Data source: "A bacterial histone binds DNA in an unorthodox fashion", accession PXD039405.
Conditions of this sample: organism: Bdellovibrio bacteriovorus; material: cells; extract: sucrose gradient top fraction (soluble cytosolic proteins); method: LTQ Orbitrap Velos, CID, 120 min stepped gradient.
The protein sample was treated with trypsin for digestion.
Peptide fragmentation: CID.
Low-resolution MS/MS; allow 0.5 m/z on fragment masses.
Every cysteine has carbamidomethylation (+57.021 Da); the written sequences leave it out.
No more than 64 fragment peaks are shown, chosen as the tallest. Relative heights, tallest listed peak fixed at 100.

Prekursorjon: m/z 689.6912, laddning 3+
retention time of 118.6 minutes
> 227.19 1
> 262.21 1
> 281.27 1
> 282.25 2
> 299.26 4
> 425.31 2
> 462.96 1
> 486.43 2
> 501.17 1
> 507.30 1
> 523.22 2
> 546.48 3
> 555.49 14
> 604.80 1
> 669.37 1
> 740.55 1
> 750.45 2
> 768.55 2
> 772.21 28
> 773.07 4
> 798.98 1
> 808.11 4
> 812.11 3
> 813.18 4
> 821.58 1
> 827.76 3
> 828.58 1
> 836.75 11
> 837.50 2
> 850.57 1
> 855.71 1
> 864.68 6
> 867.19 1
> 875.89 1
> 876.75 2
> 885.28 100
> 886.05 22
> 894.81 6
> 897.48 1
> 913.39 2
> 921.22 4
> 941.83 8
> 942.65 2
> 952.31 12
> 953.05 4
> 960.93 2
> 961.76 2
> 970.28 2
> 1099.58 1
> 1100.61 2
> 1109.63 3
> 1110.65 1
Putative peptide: QGLPEYNEVLRVPFYDK
ID confidence: firm
Molecular formula: C96H143N23O28; Calculated mass: 2066.0473 Da; Precursor error: +2.2 ppm; Bond coverage: 5 of 16; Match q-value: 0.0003; Observed mass: 2066.052 Da; Order taken from the database: Y6-K17
Peaks accounted for: 282.25 [b(3)-NH3]; 299.26 [b(3)]; 772.21 [y(12)^2]; 836.75 [y(13)^2]; 885.28 [y(14)^2]; 941.83 [y(15)^2]; 952.31 [b(16)-H2O^2]; 970.28 [y(16)^2]